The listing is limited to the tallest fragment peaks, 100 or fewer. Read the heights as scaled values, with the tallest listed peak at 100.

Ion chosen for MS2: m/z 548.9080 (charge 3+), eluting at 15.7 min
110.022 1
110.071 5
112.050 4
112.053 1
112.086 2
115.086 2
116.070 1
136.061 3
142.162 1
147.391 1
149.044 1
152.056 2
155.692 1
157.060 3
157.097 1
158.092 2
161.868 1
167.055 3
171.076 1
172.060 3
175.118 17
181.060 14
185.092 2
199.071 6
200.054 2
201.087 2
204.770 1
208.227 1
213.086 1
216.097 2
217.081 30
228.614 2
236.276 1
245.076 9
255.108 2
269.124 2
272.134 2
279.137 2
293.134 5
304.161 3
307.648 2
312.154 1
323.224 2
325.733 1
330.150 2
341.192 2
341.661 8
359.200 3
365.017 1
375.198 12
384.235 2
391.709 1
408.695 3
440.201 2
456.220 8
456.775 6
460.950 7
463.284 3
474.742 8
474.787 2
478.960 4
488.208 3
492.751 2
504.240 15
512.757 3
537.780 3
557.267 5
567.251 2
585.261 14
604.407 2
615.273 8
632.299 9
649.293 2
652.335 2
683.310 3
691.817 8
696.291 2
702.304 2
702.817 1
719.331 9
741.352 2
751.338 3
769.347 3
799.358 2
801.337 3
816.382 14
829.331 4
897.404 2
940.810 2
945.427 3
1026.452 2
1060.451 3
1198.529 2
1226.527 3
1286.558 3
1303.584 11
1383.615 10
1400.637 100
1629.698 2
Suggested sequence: DEPSRDEPSQEAER [secure]
PTMs: none
Calculated mass: 1643.7023 Da
Precursor mass error: -0.1 ppm
Explained intensity: 66%
Bonds covered: 11 of 13
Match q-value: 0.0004
From protein: Gem-associated protein 5 (Gemin5, Q8BX17)
Species: Mus musculus
Order not fixed by the main ion series: D1-E2, S4-R5
Assigned peaks:
1400.637 y12
217.081 a2
175.118 y1
504.240 y4
816.382 y7
585.261 b5
375.198 y3
1303.584 y11
1383.615 y12-NH3
719.331 y6
632.299 y5
245.076 b2
691.817 y12-H2O++
615.273 y5-NH3
456.220 internal-PSRD
557.267 a5
293.134 b5++
829.331 b7
1286.558 y11-NH3
488.208 internal-SRDE
801.337 a7
408.695 y7++
1060.451 y9
945.427 y8
304.161 y2
158.092 y1-NH3
201.087 internal-EA
272.134 internal-RD
799.358 y7-NH3
567.251 b5-H2O
702.304 y6-NH3
216.097 internal-SQ
341.192 internal-PSR
307.648 y5-H2O++
185.092 internal-PS
112.086 imm(R-NH3)
157.097 internal-PS-CO

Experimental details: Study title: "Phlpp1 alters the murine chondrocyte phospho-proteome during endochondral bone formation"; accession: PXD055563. Origin (species): Mus musculus. The sample: material: chondrocytes; extract: total protein (unenriched); fraction: 01. Peptides were produced with trypsin as the protease. The mass spectrometer was Orbitrap Fusion Lumos.